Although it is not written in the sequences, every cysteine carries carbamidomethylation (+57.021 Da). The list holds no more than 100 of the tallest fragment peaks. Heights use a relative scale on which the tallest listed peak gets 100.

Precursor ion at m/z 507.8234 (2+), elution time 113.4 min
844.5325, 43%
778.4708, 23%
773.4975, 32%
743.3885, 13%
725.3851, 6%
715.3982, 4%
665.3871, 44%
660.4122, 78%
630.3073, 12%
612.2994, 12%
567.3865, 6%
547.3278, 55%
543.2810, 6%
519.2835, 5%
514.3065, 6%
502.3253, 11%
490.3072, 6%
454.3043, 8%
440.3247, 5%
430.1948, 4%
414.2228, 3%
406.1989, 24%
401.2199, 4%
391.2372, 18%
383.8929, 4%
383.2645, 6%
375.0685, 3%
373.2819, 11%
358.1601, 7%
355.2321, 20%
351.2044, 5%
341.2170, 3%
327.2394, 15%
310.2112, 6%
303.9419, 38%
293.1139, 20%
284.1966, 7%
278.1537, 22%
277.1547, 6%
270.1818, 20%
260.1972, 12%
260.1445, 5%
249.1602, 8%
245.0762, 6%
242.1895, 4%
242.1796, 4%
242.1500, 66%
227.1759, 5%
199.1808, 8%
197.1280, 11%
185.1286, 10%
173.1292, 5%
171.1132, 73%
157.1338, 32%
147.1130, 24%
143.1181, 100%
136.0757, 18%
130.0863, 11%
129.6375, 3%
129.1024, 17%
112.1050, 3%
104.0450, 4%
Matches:
1) GLAILGVLMK (99%)
Mods: none
Formula: C47H87N11O11S
Theoretical neutral mass: 1013.6307 Da
Cleavages seen: 8 of 9
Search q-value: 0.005
Termini: one end was not made by the enzyme
Order not shown by the fragments: G1-L2
Ion assignments:
  147.1130 y1 +K
  278.1537 y2 +M
  391.2372 y3 +L
  490.3072 y4 +V
  547.3278 y5 +G
  660.4122 y6 +L
  773.4975 y7 +I
  844.5325 y8 +A
  171.1132 b2 +GL
  242.1500 b3 +A
  355.2321 b4 +I
  129.1024 y1-H2O
  130.0863 y1-NH3
  260.1445 y2-H2O
  143.1181 a2
  327.2394 a4
  157.1338 int(LA-CO)
  185.1286 int(LA)
  199.1808 int(IL-CO)
  227.1759 int(IL)
  270.1818 int(LGV)
  284.1966 int(ILG)
  383.2645 int(ILGV)
  401.2199 int(GVLM)

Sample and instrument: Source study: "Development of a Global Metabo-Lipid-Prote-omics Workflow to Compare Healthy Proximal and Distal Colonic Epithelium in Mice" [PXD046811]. The origin of the sample is Mus musculus. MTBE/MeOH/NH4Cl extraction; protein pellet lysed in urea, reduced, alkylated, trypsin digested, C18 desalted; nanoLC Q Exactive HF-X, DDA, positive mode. Recorded for this sample: genotype: wild type; health: healthy. For digestion, trypsin was used. The spectra come from Q Exactive HF-X, and fragmentation was by HCD.